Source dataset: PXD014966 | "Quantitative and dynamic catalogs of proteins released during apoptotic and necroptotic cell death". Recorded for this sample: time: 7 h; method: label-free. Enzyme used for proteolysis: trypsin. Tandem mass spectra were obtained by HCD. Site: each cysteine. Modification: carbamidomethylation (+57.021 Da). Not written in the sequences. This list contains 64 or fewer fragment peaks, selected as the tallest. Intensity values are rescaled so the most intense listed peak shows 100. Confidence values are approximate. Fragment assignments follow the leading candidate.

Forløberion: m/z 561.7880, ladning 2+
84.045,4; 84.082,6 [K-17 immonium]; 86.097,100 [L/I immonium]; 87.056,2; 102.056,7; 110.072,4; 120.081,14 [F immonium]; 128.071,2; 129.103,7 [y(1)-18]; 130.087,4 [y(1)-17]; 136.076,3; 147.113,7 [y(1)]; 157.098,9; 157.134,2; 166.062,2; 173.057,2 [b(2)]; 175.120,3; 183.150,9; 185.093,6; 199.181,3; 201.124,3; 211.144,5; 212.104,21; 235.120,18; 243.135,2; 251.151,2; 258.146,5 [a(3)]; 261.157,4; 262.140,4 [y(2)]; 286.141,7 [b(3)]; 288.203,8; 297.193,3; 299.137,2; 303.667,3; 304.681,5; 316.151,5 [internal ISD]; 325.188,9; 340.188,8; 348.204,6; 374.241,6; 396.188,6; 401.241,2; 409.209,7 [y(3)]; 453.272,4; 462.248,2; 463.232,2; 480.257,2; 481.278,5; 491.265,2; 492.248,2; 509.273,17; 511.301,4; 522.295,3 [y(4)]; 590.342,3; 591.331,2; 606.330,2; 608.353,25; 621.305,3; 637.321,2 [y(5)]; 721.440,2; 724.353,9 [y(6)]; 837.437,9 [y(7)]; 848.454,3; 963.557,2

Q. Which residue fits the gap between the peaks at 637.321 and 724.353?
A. Spacing 87.032 -> serine (S), residue mass 87.032.

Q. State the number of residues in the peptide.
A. Residues: 10.

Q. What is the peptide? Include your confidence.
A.
1. DGIISDIFDK 0.99

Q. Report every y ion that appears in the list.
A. y1, y2, y3, y4, y5, y6 and y7.

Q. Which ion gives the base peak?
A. The peak at m/z 86.097 is L/I immonium: the immonium ion of leucine or isoleucine.